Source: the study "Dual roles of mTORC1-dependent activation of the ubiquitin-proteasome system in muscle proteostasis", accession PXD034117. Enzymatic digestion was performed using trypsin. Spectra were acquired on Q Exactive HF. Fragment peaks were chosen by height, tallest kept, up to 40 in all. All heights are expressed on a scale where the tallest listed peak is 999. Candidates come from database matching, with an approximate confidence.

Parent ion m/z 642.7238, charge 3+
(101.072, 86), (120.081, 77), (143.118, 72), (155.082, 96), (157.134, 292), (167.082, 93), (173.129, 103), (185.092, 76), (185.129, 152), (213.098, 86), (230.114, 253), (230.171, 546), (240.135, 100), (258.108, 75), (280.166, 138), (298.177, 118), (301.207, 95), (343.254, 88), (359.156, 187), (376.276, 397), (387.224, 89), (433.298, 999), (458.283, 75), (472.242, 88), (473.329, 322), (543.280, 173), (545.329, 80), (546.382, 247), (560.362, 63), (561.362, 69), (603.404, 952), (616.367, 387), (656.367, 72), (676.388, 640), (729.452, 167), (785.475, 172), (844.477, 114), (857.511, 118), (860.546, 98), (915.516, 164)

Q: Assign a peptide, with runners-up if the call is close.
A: AITQELPSLLGSIGLGK(+229.16) (99%)

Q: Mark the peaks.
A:
m/z 376.276: y1
m/z 433.298: y2
m/z 546.382: y3
m/z 603.404: y4
m/z 860.546: y7
m/z 185.129: b2
m/z 543.280: b5
m/z 656.367: b6
m/z 157.134: a2
m/z 167.082: int. PS-H2O
m/z 185.092: int. PS
m/z 230.114: int. TQ
m/z 258.108: int. QE
m/z 280.166: int. LPS-H2O
m/z 298.177: int. LPS
m/z 359.156: int. TQE
m/z 472.242: int. ITQE
m/z 101.072: Imm-Q
m/z 230.171: tag ion

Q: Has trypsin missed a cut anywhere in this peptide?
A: There are none.